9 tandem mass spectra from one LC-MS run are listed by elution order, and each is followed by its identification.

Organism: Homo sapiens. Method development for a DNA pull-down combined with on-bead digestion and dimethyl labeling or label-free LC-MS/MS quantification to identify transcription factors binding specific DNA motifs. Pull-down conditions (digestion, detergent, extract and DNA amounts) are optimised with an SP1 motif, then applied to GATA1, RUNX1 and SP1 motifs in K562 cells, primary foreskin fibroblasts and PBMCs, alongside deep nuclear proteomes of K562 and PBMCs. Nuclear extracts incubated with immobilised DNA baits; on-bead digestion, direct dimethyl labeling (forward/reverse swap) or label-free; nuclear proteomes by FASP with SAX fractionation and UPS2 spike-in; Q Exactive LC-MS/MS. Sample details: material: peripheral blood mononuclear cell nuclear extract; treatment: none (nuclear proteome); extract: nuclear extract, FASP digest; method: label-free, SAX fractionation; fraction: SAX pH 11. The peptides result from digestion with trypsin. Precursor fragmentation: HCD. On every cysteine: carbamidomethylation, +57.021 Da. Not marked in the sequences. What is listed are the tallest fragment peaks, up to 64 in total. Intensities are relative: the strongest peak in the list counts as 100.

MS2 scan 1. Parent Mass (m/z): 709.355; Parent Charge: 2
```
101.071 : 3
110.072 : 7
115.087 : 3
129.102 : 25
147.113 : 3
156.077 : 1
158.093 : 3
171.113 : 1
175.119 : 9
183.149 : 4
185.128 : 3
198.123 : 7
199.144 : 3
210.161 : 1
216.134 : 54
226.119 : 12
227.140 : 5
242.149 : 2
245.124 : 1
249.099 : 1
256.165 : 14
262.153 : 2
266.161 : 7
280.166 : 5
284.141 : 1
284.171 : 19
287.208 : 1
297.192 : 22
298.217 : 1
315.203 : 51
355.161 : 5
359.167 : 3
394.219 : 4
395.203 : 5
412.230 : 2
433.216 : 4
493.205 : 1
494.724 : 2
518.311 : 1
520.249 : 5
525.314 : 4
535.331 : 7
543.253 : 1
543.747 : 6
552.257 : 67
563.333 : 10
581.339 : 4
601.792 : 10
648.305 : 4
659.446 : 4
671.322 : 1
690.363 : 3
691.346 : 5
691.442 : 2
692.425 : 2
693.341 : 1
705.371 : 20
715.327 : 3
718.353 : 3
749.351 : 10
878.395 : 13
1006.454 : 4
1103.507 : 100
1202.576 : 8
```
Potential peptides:
  SKVPQETQSGGGSR: 0.99
Residues the ladder does not order: S1-K2
Assigned peaks: [(175.119, "y1+"), (262.153, "y2+"), (433.216, "y5+"), (520.249, "y6+"), (648.305, "y7+"), (749.351, "y8+"), (878.395, "y9+"), (1006.454, "y10+"), (1103.507, "y11+"), (552.257, "y11++"), (1202.576, "y12+"), (601.792, "y12++"), (216.134, "b2+"), (315.203, "b3+"), (158.093, "y1-NH3+"), (245.124, "y2-NH3+"), (359.167, "y4-NH3+"), (494.724, "y10-H2O++"), (543.253, "y11-H2O++"), (543.747, "y11-NH3++"), (198.123, "b2-H2O+"), (297.192, "b3-H2O+"), (287.208, "a3+"), (226.119, "int. PQ"), (355.161, "int. PQE"), (101.071, "immonium Q")]

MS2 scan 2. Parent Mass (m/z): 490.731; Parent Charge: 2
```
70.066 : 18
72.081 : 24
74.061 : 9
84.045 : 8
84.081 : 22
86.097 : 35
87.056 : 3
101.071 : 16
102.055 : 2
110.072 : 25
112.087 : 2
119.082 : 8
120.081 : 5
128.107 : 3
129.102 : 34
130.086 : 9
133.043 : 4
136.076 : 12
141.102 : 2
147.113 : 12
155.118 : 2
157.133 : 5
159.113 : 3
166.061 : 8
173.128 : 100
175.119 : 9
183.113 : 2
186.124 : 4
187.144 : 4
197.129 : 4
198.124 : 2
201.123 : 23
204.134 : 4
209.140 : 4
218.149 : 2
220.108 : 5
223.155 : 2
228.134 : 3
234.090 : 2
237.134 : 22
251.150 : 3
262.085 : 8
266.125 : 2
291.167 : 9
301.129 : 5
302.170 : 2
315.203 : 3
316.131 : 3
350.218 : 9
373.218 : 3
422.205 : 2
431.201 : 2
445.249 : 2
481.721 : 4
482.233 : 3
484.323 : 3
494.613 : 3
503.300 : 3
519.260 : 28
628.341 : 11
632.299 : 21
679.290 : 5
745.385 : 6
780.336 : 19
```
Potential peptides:
  TVTCPMSGK: 0.99
Residues the ladder does not order: T1-V2
Assigned peaks: [(147.113, "y1+"), (204.134, "y2+"), (291.167, "y3+"), (422.205, "y4+"), (519.260, "y5+"), (679.290, "y6+"), (780.336, "y7+"), (201.123, "b2+"), (302.170, "b3+"), (129.102, "y1-H2O+"), (130.086, "y1-NH3+"), (186.124, "y2-H2O+"), (431.201, "y8-H2O++"), (183.113, "b2-H2O+"), (74.061, "a1+"), (173.128, "a2+"), (481.721, "precursor-H2O++"), (234.090, "int. TC-CO"), (262.085, "int. TC"), (316.131, "int. PMS"), (70.066, "immonium P"), (72.081, "immonium V"), (84.081, "immonium K-NH3"), (133.043, "immonium C(cam)")]

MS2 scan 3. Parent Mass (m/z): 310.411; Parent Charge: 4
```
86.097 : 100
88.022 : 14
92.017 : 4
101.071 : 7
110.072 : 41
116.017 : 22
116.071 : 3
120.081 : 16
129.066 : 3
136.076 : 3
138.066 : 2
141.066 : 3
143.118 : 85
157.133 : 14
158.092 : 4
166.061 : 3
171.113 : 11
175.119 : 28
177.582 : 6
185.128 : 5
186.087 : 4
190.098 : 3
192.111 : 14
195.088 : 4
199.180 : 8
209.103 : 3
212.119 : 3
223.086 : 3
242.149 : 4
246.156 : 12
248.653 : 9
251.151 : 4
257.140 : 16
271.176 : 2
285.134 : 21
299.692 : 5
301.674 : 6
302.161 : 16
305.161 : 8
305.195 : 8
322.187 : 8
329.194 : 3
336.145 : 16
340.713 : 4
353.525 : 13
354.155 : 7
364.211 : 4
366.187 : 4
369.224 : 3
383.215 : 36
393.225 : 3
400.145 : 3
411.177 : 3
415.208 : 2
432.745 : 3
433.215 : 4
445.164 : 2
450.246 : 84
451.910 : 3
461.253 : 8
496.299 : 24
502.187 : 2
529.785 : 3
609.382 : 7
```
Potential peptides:
  HFCGGALIHAR: 0.99
Residues the ladder does not order: H1-F2
Assigned peaks: [(175.119, "y1+"), (246.156, "y2+"), (383.215, "y3+"), (192.111, "y3++"), (496.299, "y4+"), (248.653, "y4++"), (609.382, "y5+"), (305.195, "y5++"), (340.713, "y6++"), (369.224, "y7++"), (285.134, "b2+"), (445.164, "b3+"), (223.086, "b3++"), (502.187, "b4+"), (158.092, "y1-NH3+"), (366.187, "y3-NH3+"), (257.140, "a2+"), (101.071, "int. GA-CO"), (129.066, "int. GA"), (157.133, "int. AL-CO"), (185.128, "int. AL"), (186.087, "int. GGA"), (209.103, "int. HA"), (242.149, "int. GAL"), (251.151, "int. IH"), (322.187, "int. IHA"), (86.097, "immonium L/I"), (110.072, "immonium H"), (120.081, "immonium F")]

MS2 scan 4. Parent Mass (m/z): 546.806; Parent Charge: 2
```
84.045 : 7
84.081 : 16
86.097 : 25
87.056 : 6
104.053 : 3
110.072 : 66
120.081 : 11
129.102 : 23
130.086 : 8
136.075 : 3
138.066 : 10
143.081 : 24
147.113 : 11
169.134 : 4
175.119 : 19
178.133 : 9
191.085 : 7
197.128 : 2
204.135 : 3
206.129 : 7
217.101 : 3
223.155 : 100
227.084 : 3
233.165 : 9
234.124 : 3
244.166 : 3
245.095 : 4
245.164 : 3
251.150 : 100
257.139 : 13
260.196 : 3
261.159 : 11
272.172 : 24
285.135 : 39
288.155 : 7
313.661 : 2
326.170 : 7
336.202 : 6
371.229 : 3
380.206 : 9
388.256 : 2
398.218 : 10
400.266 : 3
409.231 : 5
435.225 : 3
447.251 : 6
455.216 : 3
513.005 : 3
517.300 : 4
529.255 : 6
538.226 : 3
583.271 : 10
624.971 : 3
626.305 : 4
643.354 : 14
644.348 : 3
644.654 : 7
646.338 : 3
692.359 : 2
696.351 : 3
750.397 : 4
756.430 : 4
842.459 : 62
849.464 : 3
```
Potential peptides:
  HLPVEEQLK: 0.99
Residues the ladder does not order: H1-L2, P3-V4
Assigned peaks: [(147.113, "y1+"), (260.196, "y2+"), (388.256, "y3+"), (517.300, "y4+"), (646.338, "y5+"), (842.459, "y7+"), (251.150, "b2+"), (129.102, "y1-H2O+"), (130.086, "y1-NH3+"), (371.229, "y3-NH3+"), (223.155, "a2+"), (169.134, "int. PV-CO"), (197.128, "int. PV"), (326.170, "int. PVE"), (455.216, "int. PVEE"), (583.271, "int. PVEEQ"), (696.351, "int. PVEEQL"), (84.045, "immonium E-H2O"), (84.081, "immonium K-NH3"), (86.097, "immonium L/I"), (110.072, "immonium H")]

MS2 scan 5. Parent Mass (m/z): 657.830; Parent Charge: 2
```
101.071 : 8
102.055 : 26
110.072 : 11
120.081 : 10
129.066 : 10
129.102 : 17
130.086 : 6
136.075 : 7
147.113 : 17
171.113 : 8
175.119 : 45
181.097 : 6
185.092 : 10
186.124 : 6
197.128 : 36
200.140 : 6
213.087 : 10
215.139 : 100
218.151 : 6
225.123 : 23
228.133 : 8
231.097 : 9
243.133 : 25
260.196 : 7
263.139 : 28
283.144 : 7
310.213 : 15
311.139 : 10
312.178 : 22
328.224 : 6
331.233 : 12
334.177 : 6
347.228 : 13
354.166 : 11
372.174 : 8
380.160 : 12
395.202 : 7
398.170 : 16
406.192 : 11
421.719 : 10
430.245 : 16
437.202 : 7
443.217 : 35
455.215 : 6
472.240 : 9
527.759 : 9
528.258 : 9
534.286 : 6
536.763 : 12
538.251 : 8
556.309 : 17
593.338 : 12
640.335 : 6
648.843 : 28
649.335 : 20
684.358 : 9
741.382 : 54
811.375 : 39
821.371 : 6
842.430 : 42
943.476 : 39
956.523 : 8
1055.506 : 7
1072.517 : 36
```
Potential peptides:
  EIETTGQIMHR: 0.99
Residues the ladder does not order: E1-I2, Q7-I8
Assigned peaks: [(175.119, "y1+"), (312.178, "y2+"), (443.217, "y3+"), (684.358, "y5+"), (741.382, "y6+"), (842.430, "y7+"), (421.719, "y7++"), (943.476, "y8+"), (472.240, "y8++"), (1072.517, "y9+"), (536.763, "y9++"), (243.133, "b2+"), (372.174, "b3+"), (527.759, "y9-H2O++"), (225.123, "b2-H2O+"), (354.166, "b3-H2O+"), (455.215, "b4-H2O+"), (102.055, "a1+"), (215.139, "a2+"), (213.087, "int. ET-H2O"), (231.097, "int. ET"), (101.071, "immonium Q"), (110.072, "immonium H"), (528.258, "y9-H2O++ isotope")]

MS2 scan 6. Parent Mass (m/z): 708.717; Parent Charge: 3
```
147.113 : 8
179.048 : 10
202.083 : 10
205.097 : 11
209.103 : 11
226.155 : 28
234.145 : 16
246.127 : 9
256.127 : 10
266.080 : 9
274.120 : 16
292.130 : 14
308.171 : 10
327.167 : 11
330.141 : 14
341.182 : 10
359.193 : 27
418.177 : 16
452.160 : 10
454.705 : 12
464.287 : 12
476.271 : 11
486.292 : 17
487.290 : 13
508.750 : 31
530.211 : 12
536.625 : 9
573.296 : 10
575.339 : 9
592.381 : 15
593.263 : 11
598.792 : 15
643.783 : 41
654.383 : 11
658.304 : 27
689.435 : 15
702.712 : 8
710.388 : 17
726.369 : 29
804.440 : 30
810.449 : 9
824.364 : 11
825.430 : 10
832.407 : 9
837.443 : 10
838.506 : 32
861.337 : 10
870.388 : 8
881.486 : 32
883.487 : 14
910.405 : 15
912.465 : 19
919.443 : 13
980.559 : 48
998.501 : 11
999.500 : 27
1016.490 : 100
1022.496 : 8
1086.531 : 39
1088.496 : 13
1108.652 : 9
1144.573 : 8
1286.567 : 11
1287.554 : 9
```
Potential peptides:
  FGSPKPPVAVKPSSEEKPDK: 0.99
Residues the ladder does not order: F1-G2, P4-K5, P6-V8, S14-E16, P18-D19
Assigned peaks: [(147.113, "y1+"), (359.193, "y3+"), (487.290, "y4+"), (832.407, "y7+"), (919.443, "y8+"), (1016.490, "y9+"), (508.750, "y9++"), (1144.573, "y10+"), (804.440, "y15++"), (205.097, "b2+"), (292.130, "b3+"), (810.449, "b8+"), (881.486, "b9+"), (980.559, "b10+"), (1108.652, "b11+"), (883.487, "b17++"), (341.182, "y3-H2O+"), (274.120, "b3-H2O+"), (702.712, "precursor-H2O+++"), (464.287, "int. PPVAV"), (530.211, "int. PSSEE"), (592.381, "int. PPVAVK"), (658.304, "int. PSSEEK")]
Apparently also in the isolation window: NSQSSSVSYLESK/2 at m/z 708.34, with b2+ 202.083, y2+ 234.145, b3+ 330.141, y4+ 476.271, y6+ 726.369, y8+ 912.465, y9+ 999.500, y10+ 1086.531

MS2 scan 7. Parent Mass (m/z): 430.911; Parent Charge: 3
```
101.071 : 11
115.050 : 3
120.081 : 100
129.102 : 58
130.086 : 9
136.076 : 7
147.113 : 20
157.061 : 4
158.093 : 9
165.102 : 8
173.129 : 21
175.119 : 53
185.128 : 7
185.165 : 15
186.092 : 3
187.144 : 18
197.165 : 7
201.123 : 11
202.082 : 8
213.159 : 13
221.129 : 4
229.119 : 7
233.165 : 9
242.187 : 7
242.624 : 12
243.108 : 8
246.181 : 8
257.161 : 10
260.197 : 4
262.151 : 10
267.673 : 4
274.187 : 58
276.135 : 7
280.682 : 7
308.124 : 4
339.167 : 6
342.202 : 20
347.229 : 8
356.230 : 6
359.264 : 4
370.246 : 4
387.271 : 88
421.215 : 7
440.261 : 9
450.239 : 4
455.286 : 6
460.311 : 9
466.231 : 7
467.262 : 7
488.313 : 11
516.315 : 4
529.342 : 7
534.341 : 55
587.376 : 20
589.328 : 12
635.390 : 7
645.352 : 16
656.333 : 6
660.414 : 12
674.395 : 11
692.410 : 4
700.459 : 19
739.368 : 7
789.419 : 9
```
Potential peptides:
  KINQDGTFLVR: 0.99
Residues the ladder does not order: K1-I2, Q4-D5
Assigned peaks: [(175.119, "y1+"), (274.187, "y2+"), (387.271, "y3+"), (534.341, "y4+"), (267.673, "y4++"), (635.390, "y5+"), (692.410, "y6+"), (242.187, "b2+"), (356.230, "b3+"), (656.333, "b6+"), (158.093, "y1-NH3+"), (257.161, "y2-NH3+"), (370.246, "y3-NH3+"), (674.395, "y6-H2O+"), (789.419, "y7-H2O+"), (467.262, "b4-NH3+"), (739.368, "b7-H2O+"), (185.165, "int. LV-CO"), (213.159, "int. LV"), (243.108, "int. NQ"), (101.071, "immonium Q"), (120.081, "immonium F")]

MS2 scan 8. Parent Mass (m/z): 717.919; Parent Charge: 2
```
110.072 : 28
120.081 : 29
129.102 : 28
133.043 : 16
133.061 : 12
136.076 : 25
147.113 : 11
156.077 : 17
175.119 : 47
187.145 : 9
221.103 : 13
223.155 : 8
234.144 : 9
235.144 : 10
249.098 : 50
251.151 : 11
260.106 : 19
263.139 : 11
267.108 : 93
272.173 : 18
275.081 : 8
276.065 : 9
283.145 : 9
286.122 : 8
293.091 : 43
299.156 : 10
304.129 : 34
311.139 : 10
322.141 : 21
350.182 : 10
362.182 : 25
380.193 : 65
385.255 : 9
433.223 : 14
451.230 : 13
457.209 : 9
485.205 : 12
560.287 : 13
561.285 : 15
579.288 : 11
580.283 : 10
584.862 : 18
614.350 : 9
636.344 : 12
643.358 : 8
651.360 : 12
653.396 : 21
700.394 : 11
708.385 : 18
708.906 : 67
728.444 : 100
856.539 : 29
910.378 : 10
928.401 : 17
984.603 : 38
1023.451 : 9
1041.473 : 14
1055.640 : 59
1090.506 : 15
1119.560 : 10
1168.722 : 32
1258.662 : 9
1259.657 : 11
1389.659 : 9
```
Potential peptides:
  EHLAQKPVFLPR: 0.90
Residues the ladder does not order: P7-F9
Assigned peaks: [(175.119, "y1+"), (272.173, "y2+"), (385.255, "y3+"), (728.444, "y6+"), (856.539, "y7+"), (984.603, "y8+"), (1055.640, "y9+"), (1168.722, "y10+"), (584.862, "y10++"), (653.396, "y11++"), (267.108, "b2+"), (380.193, "b3+"), (451.230, "b4+"), (579.288, "b5+"), (249.098, "b2-H2O+"), (362.182, "b3-H2O+"), (433.223, "b4-H2O+"), (708.906, "precursor-H2O++"), (223.155, "int. HL-CO"), (251.151, "int. HL"), (110.072, "immonium H"), (120.081, "immonium F")]

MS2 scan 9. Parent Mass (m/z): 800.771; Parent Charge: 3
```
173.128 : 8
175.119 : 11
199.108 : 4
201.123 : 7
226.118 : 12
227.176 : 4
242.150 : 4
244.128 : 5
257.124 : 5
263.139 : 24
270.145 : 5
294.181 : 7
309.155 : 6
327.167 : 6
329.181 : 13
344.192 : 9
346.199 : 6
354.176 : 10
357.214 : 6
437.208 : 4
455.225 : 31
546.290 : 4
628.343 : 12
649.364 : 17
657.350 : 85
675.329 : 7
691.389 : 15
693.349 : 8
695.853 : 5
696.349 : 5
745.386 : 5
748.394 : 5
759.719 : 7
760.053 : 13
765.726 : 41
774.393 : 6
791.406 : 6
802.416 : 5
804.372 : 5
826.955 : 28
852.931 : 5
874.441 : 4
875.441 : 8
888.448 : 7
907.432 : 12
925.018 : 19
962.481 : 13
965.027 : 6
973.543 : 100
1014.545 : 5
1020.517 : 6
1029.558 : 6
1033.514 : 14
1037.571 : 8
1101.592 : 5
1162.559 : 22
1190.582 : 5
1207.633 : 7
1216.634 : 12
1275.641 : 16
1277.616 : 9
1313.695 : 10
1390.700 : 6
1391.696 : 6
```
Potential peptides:
  TPQQPPVPPQRPMAALPPPPAGR: 0.90
Residues the ladder does not order: T1-P2, P6-V7, P8-L16, P17-G22
Assigned peaks: [(175.119, "y1+"), (691.389, "y7+"), (346.199, "y7++"), (826.955, "y16++"), (925.018, "y18++"), (973.543, "y19++"), (1037.571, "y20++"), (1101.592, "y21++"), (199.108, "b2+"), (327.167, "b3+"), (455.225, "b4+"), (748.394, "b7+"), (965.027, "y19-NH3++"), (309.155, "b3-H2O+"), (226.118, "int. PQ"), (257.124, "int. QQ"), (294.181, "int. PPV"), (354.176, "int. PQQ")]